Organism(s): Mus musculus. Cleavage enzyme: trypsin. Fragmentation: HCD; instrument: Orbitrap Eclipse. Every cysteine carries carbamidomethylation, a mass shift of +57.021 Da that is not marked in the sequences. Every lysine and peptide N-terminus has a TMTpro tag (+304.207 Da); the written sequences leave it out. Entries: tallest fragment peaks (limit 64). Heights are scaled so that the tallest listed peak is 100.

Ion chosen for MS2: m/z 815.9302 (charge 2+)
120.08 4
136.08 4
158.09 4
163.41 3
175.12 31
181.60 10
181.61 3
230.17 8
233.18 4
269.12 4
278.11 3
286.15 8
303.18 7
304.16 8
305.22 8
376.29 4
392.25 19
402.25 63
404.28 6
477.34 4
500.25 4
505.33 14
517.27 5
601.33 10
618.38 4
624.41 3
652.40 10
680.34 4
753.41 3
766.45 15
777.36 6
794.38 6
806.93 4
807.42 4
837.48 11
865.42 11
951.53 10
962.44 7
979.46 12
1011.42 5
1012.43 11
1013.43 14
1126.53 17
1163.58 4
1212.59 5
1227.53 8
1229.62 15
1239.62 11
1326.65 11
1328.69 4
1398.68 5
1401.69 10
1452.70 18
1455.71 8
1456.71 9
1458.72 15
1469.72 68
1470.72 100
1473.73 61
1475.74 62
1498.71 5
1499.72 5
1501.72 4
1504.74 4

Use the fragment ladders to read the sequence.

The neutral mass is 1629.846 Da for the 2+ precursor at m/z 815.9302.

y ions read from the C-terminal end; the starting point is water plus a proton (19.018):
y1 175.12: +156.10 = R
y2 303.18: +128.06 = Q
y3 402.25: +99.07 = V
y4 517.27: +115.02 = D
y5 680.34: +163.07 = Y
y6 794.38: +114.04 = N
y7 865.42: +71.04 = A
y8 979.46: +114.04 = N
y9 1126.53: +147.07 = F
y10 1239.62: +113.09 = L/I
Remaining mass between the last y ion and MH+: 391.23 = S with the terminal +304.21

In the b series, reading runs from the N-terminus and begins at a proton (1.007):
b1 392.25: +391.24 = S with the terminal +304.21
b2 505.33: +113.08 = L/I
b3 652.40: +147.07 = F
b4 766.45: +114.05 = N
b5 837.48: +71.03 = A
b6 951.53: +114.05 = N
b8 1229.62: +278.09 = a mass that would fit D + Y, or F + M, or M + M(+15.99)
b9 1328.69: +99.07 = V
The gap from the last b ion to the whole peptide (MH+, less water) is 284.15, which corresponds to a mass that would fit Q + R

Calculated mass 1629.844 Da; matched peptide SLFNANYDVQR. The mass differences alone cannot distinguish L from I.

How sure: 99%
Marked peaks: 120.08 -> Imm-F; 136.08 -> Imm-Y; 158.09 -> y1-NH3; 175.12 -> y1; 286.15 -> y2-NH3; 303.18 -> y2; 305.22 -> whole tag; 392.25 -> b1; 402.25 -> y3; 477.34 -> a2; 500.25 -> y4-NH3; 505.33 -> b2; 517.27 -> y4; 624.41 -> a3; 652.40 -> b3; 680.34 -> y5; 766.45 -> b4; 777.36 -> y6-NH3; 794.38 -> y6; 806.93 -> prec-H2O 2+; 807.42 -> prec-NH3 2+; 837.48 -> b5; 865.42 -> y7; 951.53 -> b6; 962.44 -> y8-NH3; 979.46 -> y8; 1126.53 -> y9; 1212.59 -> b8-NH3; 1229.62 -> b8; 1239.62 -> y10; 1328.69 -> b9